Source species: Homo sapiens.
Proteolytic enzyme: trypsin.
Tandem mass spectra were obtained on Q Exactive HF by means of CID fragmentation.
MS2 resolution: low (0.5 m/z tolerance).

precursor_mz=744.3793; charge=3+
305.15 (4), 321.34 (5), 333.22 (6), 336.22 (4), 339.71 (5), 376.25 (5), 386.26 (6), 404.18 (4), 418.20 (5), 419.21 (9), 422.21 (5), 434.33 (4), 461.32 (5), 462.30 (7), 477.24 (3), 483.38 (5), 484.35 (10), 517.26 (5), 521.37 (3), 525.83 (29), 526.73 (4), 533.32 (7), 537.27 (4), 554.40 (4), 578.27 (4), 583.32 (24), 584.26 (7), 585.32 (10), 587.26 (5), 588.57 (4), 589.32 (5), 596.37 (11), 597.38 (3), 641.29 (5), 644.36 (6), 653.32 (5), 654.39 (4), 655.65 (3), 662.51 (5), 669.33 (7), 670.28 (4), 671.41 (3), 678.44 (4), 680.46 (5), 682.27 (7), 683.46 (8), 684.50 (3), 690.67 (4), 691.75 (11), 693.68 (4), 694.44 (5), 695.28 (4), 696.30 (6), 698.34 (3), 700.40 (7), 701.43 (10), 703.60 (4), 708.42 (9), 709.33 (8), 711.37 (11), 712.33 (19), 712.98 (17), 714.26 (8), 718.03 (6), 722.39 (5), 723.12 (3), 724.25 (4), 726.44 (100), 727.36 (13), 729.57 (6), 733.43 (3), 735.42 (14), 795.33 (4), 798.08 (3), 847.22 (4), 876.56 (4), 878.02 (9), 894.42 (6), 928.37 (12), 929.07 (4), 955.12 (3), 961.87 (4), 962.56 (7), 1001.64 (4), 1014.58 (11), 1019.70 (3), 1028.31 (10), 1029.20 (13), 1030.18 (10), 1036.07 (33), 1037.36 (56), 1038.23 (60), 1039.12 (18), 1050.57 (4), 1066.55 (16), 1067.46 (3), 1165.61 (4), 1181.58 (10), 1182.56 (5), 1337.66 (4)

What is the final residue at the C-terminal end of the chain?
Arginine, symbol R.

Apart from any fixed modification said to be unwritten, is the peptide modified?
Yes, modified as follows: a TMTpro tag on the N-terminus, carbamidomethylation on C3 and a TMTpro tag on K14.

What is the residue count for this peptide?
15 residues.

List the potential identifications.
* [TMTpro]-ATC[Carbamidomethyl]GTVGDDNEEAK[TMTpro]R (0.99)

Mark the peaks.
525.83 [y6 2+], 583.32 [y7 2+], 712.98 [b11 2+], 1066.55 [b8], 1029.20 [b14 2+], 928.37 [y14 2+], 1181.58 [b9], 878.02 [y13 2+], 894.42 [b6], 376.25 [b1], 694.44 [b4], 1182.56 [b9 13C], 678.44 [y3], 1050.57 [y6], 1165.61 [y7], 795.33 [b5], 1337.66 [y9], 798.08 [y12 2+], 477.24 [b2], 1067.46 [b8 13C]

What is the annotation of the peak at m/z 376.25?
The m/z 376.25 peak is b1, meaning the first residue (A), charge 1+.